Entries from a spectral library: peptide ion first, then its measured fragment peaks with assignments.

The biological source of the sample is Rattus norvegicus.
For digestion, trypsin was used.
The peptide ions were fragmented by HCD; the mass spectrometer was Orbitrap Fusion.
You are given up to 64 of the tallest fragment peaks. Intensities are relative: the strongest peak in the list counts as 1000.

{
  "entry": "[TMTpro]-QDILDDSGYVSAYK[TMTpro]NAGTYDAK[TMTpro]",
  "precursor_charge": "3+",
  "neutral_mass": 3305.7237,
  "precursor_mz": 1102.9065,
  "data": [[136.076, 180, "Y immonium"], [173.150, 51], [173.499, 230], [175.119, 39], [179.170, 55], [230.170, 583], [232.177, 184], [233.180, 191], [248.194, 49], [305.214, 480, "whole tag"], [322.241, 47], [388.288, 172], [404.283, 59], [405.278, 110, "a1"], [433.273, 395, "b1"], [451.320, 473, "y1"], [521.353, 53], [522.357, 829, "y2"], [547.297, 68], [548.300, 1000, "b2"], [548.338, 46], [565.785, 64], [633.389, 88, "a3"], [637.383, 186, "y3"], [661.384, 500, "b3"], [774.467, 298, "b4"], [782.437, 45, "y4-H2O"], [788.944, 66], [800.446, 166, "y4"], [850.005, 153], [869.468, 68], [870.476, 115], [889.495, 446, "b5"], [901.495, 99, "y5"], [905.995, 59], [940.506, 49, "y6-H2O"], [949.511, 180], [958.515, 241, "y6"], [999.043, 51], [1004.521, 434, "b6"], [1011.547, 43, "y7-H2O"], [1029.553, 407, "y7"], [1082.574, 79, "b14 2+"], [1091.554, 67, "b7"], [1097.239, 50, "p-NH3 3+"], [1109.086, 65], [1140.087, 170], [1144.580, 203], [1148.573, 202, "b8"], [1152.602, 91], [1175.604, 47], [1210.120, 39], [1246.137, 48], [1267.630, 50], [1283.646, 51, "a9"], [1311.637, 153, "b9"], [1376.667, 39], [1393.683, 90, "b10-NH3"], [1410.705, 99, "b10"], [1497.740, 56, "b11"], [1565.285, 47], [1567.293, 39], [1574.288, 101], [1897.999, 39]]
}
Posterior probability: 0.90